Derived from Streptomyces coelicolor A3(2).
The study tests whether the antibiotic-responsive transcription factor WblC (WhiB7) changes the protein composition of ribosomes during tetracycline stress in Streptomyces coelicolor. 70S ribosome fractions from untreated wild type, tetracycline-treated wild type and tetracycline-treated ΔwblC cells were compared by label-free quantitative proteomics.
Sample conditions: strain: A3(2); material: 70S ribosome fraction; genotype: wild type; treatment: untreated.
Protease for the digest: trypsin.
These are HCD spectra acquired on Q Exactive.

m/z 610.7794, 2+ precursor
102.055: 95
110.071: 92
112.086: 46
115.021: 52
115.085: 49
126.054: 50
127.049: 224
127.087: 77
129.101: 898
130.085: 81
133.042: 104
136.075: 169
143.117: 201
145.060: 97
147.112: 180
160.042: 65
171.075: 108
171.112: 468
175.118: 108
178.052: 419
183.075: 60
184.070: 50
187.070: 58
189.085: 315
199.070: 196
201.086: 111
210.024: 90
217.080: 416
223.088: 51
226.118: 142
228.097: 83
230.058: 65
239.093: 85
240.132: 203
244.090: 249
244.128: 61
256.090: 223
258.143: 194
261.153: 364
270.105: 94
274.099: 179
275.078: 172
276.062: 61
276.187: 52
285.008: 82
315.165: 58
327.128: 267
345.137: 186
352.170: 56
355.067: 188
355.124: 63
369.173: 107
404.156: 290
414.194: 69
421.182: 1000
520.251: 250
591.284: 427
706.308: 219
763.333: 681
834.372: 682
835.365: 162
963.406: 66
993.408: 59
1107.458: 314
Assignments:
ion	m/z
y1 +K	147.112
y2 +N	261.153
y3 +C(cam)	421.182
y4 +V	520.251
y5 +A	591.284
y6 +D	706.308
y7 +G	763.333
y8 +A	834.372
y9 +E	963.406
y11 +GS	1107.458
b2 +IG	171.112
b3 +S	258.143
y1-H2O	129.101
y1-NH3	130.085
y2-NH3	244.128
y3-NH3	404.156
b3-H2O	240.132
b4-H2O	369.173
a2	143.117
internal GS-H2O	127.049
internal GS	145.060
internal EA-H2O	183.075
internal DA	187.070
internal SE-CO	189.085
internal SE-H2O	199.070
internal EA	201.086
internal SE	217.080
internal AGD	244.090
internal GSE-H2O	256.090
internal GSE	274.099
internal C(cam)N	275.078
internal GSEA	345.137
imm(E)	102.055
imm(C(cam))	133.042
Likeliest peptide: IGSEAGDAVC(cam)NK
Reliability: secure
Competing matches: none
Precursor mass error: -5.0 ppm | Matched intensity: 76% | Stretches of unproven order: none